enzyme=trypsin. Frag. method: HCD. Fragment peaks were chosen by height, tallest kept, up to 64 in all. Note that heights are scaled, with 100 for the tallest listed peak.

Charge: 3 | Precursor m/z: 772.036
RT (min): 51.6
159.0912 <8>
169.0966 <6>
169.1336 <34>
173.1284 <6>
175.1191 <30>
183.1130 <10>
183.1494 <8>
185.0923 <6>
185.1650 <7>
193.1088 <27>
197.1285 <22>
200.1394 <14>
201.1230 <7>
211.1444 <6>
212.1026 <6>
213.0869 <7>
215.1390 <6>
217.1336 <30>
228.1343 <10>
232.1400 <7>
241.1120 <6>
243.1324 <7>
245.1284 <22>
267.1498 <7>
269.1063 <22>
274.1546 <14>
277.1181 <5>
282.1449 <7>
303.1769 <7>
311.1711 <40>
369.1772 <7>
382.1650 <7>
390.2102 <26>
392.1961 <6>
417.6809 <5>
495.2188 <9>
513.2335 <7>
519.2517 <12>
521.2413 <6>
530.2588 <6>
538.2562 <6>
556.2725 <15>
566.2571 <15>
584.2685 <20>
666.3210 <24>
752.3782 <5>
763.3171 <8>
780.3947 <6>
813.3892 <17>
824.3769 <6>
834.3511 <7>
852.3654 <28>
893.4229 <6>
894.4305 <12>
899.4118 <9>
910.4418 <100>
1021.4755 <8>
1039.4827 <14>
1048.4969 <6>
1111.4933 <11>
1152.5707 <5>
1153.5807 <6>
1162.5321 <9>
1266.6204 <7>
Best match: HMPPSSGSAPVNLEPFFESAGR, 99%
Elemental formula: C102H152N28O32S | Matched intensity: 73% | Backbone bonds with an ion: 13 of 21 | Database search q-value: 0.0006 | Peptide ends: one end was not made by the enzyme | Residues the ladder does not order: H1-M2, P3-A9, P10-V11
Labelled peaks: 910.4418 y8, 311.1711 internal PVN, 169.1336 internal PV-CO, 217.1336 internal PF-CO, 175.1191 y1, 852.3654 b9, 390.2102 y4, 666.3210 y6, 197.1285 internal PV, 269.1063 b2, 245.1284 internal PF, 813.3892 y7, 200.1394 internal NL-CO, 1039.4827 y9, 519.2517 y5, 228.1343 internal NL, 1162.5321 b12, 763.3171 b8-H2O, 1021.4755 y9-H2O, 303.1769 y3, 282.1449 internal PPS, 834.3511 b9-H2O, 513.2335 internal PPSSGS, 1266.6204 y11, 382.1650 b8-H2O++, 232.1400 y2, 369.1772 internal PPSS, 243.1324 internal LE, 392.1961 internal PFF, 215.1390 internal LE-CO, 1048.4969 b11, 185.0923 internal PS, 169.0966 internal AP, 1153.5807 y10 M+1, 521.2413 internal EPFF, 824.3769 a9, 893.4229 y8-NH3, 241.1120 a2, 1152.5707 y10, 277.1181 internal FE, 417.6809 b9-H2O++